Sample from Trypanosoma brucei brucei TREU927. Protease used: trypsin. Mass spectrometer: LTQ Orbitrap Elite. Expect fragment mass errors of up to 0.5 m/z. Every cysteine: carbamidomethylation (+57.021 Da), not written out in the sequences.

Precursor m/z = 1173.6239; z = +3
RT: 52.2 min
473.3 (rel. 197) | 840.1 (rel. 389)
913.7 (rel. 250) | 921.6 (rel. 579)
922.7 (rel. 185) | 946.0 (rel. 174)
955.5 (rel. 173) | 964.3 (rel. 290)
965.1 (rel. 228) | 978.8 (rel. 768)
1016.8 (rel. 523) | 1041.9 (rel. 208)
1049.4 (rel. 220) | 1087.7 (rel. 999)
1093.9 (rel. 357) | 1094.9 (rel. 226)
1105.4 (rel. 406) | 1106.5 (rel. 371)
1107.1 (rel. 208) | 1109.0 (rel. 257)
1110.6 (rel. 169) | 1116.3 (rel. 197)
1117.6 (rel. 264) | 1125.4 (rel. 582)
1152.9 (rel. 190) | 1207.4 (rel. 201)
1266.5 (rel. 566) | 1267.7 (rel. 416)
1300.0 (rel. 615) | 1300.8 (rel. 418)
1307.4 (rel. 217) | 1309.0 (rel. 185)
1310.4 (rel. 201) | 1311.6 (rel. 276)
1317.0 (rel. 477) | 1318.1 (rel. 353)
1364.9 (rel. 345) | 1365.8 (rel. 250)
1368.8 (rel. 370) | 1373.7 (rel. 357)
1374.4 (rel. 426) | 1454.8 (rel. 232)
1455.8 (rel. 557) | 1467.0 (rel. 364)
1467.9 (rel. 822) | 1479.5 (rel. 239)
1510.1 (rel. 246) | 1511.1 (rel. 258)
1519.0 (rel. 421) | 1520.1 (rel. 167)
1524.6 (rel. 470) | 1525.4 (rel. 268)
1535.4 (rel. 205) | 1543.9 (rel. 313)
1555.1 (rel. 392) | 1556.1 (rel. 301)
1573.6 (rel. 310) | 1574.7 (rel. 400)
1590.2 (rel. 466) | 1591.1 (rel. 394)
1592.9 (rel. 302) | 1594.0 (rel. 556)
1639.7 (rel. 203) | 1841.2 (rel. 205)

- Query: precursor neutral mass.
  In daltons, 3517.850, from (m/z − 1.00728) × 3.

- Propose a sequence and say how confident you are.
  VAAVAAQYITGQHRPDFTPGMITGDHVVIVNIK
Match confidence: high, 99%
Runners-up: n/a

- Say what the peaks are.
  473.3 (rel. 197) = y4 | 840.1 (rel. 389) = b16²⁺
913.7 (rel. 250) = b17²⁺ | 921.6 (rel. 579) = y8
922.7 (rel. 185) = y8 M+1 | 946.0 (rel. 174) = unknown
955.5 (rel. 173) = b18-NH3²⁺ or b18-H2O²⁺ | 964.3 (rel. 290) = b18²⁺ or y26-H2O³⁺
965.1 (rel. 228) = unknown | 978.8 (rel. 768) = y18²⁺ or b28³⁺
1016.8 (rel. 523) = unknown | 1041.9 (rel. 208) = unknown
1049.4 (rel. 220) = b30³⁺ | 1087.7 (rel. 999) = unknown
1093.9 (rel. 357) = unknown | 1094.9 (rel. 226) = unknown
1105.4 (rel. 406) = y20²⁺ | 1106.5 (rel. 371) = unknown
1107.1 (rel. 208) = unknown | 1109.0 (rel. 257) = unknown
1110.6 (rel. 169) = unknown | 1116.3 (rel. 197) = unknown
1117.6 (rel. 264) = unknown | 1125.4 (rel. 582) = unknown
1152.9 (rel. 190) = unknown | 1207.4 (rel. 201) = unknown
1266.5 (rel. 566) = y23²⁺ | 1267.7 (rel. 416) = unknown
1300.0 (rel. 615) = b25²⁺ | 1300.8 (rel. 418) = unknown
1307.4 (rel. 217) = unknown | 1309.0 (rel. 185) = unknown
1310.4 (rel. 201) = b13 | 1311.6 (rel. 276) = unknown
1317.0 (rel. 477) = y24²⁺ | 1318.1 (rel. 353) = unknown
1364.9 (rel. 345) = unknown | 1365.8 (rel. 250) = unknown
1368.8 (rel. 370) = unknown | 1373.7 (rel. 357) = unknown
1374.4 (rel. 426) = unknown | 1454.8 (rel. 232) = y26²⁺
1455.8 (rel. 557) = unknown | 1467.0 (rel. 364) = b14 or b28²⁺
1467.9 (rel. 822) = unknown | 1479.5 (rel. 239) = unknown
1510.1 (rel. 246) = unknown | 1511.1 (rel. 258) = unknown
1519.0 (rel. 421) = y27²⁺ | 1520.1 (rel. 167) = unknown
1524.6 (rel. 470) = unknown | 1525.4 (rel. 268) = unknown
1535.4 (rel. 205) = unknown | 1543.9 (rel. 313) = unknown
1555.1 (rel. 392) = unknown | 1556.1 (rel. 301) = unknown
1573.6 (rel. 310) = b30²⁺ | 1574.7 (rel. 400) = unknown
1590.2 (rel. 466) = y29²⁺ | 1591.1 (rel. 394) = unknown
1592.9 (rel. 302) = y15 | 1594.0 (rel. 556) = unknown
1639.7 (rel. 203) = y30²⁺ | 1841.2 (rel. 205) = y17

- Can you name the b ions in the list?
  b13, b16, b17, b25 and b30.

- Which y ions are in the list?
  y4, y8, y15, y17, y20, y23, y24, y26, y27, y29 and y30.

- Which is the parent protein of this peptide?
  50S ribosomal protein L13, putative (Tb04.5E12.380, Q580D5), residues 57 to 89.